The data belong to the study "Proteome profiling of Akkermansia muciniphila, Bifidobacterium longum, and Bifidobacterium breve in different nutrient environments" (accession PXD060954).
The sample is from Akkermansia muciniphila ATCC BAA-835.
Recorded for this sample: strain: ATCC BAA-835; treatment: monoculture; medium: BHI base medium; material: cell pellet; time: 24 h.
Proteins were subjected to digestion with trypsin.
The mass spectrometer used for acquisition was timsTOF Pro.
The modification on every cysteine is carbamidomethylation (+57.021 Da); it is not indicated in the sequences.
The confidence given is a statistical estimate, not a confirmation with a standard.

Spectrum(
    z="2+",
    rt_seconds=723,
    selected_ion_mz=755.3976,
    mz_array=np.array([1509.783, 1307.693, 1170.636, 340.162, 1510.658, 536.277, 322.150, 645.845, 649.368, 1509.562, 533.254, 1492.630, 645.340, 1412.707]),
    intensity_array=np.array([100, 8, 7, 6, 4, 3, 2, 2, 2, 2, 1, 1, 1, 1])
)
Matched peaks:
  533.254 y4
  1170.636 y10
  1307.693 y11 +H
  340.162 b3 +TTH
  536.277 b5 +PV
  649.368 b6 +I
  645.340 y11-H2O 2+
  645.845 y11-NH3 2+
  322.150 b3-H2O
  1509.783 precursor
Proposed peptide: TTHPVISLQEEQK
Match probability: 90%
PTMs: none
Elemental formula: C65H108N18O23
Monoisotopic mass: 1508.7835 Da
Precursor mass error: -1.9 ppm
Share of listed intensity explained: 95%
Bond coverage: 5 of 12
Source protein: CTP synthase (pyrG, B2ULX0)
Taxon: Akkermansia muciniphila
Neutral mass: 1508.781 Da